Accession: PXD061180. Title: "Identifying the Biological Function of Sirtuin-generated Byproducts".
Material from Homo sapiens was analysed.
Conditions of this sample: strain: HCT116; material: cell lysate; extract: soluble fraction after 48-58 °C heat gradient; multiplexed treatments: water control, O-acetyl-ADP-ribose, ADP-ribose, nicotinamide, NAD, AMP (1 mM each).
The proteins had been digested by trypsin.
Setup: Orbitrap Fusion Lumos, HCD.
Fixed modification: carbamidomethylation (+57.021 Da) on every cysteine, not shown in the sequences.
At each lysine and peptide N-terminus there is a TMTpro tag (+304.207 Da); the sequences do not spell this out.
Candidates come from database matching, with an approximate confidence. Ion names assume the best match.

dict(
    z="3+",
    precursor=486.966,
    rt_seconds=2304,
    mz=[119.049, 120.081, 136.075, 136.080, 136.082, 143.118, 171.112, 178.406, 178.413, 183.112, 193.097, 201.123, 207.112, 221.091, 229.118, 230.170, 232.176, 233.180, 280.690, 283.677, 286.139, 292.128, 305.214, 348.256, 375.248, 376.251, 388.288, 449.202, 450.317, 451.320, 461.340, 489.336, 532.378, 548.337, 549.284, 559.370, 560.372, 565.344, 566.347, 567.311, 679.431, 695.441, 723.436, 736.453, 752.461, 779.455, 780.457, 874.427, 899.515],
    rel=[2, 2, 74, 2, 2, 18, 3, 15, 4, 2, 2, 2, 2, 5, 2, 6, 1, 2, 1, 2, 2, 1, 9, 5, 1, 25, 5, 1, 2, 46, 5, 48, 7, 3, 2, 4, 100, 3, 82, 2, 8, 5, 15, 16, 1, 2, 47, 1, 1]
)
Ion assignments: y1 = 451.320; y2 = 566.347; y2(2+) = 283.677; y3 = 679.431; y4 = 736.453; y5 = 899.515; b1 = 376.251; b2 = 489.336; b3 = 560.372; b4 = 723.436; b5 = 780.457; y2-H2O = 548.337; a1 = 348.256; a2 = 461.340; a3 = 532.378; a4 = 695.441; a5 = 752.461; int. GL-CO = 143.118; int. GL = 171.112; int. YG-CO = 193.097; int. LD-CO = 201.123; int. YG = 221.091; int. LD = 229.118; int. GLD = 286.139; int. AYG = 292.128; int. YGLD = 449.202; imm Y = 136.075; whole tag = 305.214
Candidate: ALAYGLDK
Assignment confidence: 0.50
Other candidates: AIAYGLDK - 0.50